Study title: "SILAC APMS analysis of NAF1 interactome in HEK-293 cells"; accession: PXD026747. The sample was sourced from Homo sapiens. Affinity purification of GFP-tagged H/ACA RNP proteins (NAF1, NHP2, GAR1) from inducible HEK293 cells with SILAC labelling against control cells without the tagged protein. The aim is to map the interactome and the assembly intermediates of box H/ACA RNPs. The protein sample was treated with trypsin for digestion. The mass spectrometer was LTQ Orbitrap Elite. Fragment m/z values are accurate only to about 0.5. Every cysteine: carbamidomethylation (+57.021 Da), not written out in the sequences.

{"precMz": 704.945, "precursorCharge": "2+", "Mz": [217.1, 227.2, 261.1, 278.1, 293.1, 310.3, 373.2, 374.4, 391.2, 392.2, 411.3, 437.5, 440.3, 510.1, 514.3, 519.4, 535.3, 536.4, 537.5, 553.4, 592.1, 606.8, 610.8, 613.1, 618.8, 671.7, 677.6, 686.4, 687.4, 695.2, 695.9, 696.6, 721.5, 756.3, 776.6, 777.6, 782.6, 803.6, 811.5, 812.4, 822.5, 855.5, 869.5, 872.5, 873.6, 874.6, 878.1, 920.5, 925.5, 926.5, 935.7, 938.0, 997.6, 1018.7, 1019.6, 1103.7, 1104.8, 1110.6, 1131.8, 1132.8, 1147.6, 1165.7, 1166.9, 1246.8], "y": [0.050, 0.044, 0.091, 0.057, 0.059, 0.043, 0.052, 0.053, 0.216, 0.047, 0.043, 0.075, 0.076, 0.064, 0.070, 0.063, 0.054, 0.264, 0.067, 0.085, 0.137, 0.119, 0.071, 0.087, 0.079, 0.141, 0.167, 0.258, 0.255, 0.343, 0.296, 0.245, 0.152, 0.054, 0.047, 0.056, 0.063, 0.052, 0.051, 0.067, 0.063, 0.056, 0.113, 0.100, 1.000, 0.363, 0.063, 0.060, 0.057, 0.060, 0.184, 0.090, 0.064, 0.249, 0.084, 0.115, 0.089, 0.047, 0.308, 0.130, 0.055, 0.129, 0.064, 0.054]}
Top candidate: ILFR(+6)PVASQLPR(+6)
Match confidence: confident, 99%
Elemental formula: C53[13C]12H109N19O15 | Calculated mass: 1407.8753 Da | Intensity explained: 49% | Cleavages seen: 7 of 11 | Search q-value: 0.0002 | Protein's organism: Homo sapiens | Precursor neutral mass: 1407.875 Da | Order not fixed by the main ion series: F3-R4, S8-Q9, P11-R12
Ions assigned: b2 at 227.2 | y2 at 278.1 | y3 at 391.2 | y3 isotope at 392.2 | b4 at 536.4 | b4 isotope at 537.5 | y10^2 at 592.1 | y6 at 677.6 | precursor-18^2 at 695.9 | y7 at 776.6 | b7 at 803.6 | y8-18 at 855.5 | y8 at 873.6 | y8 isotope at 874.6 | b9 at 1018.7 | b9 isotope at 1019.6 | a10 at 1103.7 | b10 at 1131.8 | b10 isotope at 1132.8 | y10-17 at 1165.7 | y10-17 isotope at 1166.9